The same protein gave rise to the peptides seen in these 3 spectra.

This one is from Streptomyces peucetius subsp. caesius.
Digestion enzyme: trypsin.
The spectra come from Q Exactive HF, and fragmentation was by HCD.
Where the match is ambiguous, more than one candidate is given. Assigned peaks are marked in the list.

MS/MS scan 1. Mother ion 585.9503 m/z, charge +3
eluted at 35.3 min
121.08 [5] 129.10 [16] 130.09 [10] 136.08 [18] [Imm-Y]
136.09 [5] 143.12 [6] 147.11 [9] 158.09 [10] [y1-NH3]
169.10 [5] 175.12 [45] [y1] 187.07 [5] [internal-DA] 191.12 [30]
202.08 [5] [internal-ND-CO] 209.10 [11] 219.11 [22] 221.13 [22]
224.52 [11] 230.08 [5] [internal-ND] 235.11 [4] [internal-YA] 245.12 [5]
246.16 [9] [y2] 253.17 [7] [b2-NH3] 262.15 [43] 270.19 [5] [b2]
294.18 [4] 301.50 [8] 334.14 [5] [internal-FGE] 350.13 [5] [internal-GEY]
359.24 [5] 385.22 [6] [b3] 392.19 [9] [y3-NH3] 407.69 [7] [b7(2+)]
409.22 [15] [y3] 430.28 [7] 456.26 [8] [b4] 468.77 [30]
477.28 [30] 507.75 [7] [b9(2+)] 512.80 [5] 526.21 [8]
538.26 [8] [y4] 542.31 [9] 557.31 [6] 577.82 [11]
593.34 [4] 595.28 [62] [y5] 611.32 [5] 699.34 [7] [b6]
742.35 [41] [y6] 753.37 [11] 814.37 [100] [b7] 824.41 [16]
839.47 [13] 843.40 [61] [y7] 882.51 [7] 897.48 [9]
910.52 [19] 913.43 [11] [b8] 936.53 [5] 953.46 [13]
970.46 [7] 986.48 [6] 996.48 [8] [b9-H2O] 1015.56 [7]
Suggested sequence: LRDAENDVTFGEYAR
Assignment confidence: 0.99

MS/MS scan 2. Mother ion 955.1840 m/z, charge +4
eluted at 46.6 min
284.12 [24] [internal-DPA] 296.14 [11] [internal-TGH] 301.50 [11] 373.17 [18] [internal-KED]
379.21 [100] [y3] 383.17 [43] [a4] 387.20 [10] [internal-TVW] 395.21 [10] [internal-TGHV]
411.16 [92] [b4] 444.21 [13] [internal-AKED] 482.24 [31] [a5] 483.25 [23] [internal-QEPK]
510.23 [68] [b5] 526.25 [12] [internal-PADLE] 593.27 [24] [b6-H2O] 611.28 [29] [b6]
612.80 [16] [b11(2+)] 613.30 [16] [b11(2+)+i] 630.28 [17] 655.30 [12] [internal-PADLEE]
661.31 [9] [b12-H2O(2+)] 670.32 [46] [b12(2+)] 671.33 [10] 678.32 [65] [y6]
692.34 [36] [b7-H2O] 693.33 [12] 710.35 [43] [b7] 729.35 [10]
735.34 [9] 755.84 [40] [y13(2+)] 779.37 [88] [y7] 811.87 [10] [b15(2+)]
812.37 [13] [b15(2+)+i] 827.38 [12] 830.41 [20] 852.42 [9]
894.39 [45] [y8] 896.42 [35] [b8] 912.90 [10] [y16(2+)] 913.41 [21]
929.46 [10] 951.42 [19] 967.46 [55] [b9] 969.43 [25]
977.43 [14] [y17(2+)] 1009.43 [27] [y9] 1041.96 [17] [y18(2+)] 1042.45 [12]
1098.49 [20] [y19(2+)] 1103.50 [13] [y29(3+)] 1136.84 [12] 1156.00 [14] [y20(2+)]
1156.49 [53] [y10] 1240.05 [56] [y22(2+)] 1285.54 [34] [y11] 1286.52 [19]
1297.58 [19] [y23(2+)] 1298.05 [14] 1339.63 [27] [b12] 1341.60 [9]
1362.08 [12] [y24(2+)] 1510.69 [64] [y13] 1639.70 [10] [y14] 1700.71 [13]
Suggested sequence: DTGHVTVWAKEDPADLEEGQEPKEFDDTPSDFGR
Assignment confidence: 0.99

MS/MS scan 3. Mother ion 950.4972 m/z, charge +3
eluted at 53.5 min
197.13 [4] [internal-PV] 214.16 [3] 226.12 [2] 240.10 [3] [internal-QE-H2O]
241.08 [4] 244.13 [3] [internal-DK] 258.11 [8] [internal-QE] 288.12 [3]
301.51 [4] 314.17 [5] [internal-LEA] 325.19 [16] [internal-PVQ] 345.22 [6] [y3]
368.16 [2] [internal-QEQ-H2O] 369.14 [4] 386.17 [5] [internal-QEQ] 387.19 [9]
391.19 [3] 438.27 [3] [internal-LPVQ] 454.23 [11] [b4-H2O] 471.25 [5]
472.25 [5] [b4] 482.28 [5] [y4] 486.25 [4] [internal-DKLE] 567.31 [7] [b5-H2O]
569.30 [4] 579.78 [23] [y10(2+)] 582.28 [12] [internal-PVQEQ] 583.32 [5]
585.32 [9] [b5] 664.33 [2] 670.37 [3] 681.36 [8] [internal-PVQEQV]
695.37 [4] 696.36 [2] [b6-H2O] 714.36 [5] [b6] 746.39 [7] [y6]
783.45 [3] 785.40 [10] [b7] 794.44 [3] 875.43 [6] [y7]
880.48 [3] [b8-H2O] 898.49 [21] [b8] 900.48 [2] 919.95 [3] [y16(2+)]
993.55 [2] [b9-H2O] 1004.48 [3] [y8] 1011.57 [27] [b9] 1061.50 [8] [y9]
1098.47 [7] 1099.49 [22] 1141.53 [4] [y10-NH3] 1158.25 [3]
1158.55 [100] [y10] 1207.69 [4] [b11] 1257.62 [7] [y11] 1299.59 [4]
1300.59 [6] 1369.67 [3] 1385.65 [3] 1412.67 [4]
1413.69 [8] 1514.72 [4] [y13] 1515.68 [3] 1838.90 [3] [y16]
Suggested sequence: LDDKLEAILPVQEQVPGEEYTHGLR
Assignment confidence: 0.99

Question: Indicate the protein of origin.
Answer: Transcription termination/antitermination protein NusA (nusA, A0ABY6IFQ4).

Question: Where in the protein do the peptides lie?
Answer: DTGHVTVWAKEDPADLEEGQEPKEFDDTPSDFGR (51-84), LRDAENDVTFGEYAR (98-112), LDDKLEAILPVQEQVPGEEYTHGLR (135-159).

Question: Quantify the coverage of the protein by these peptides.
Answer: 74 of the 331 residues, or 22%.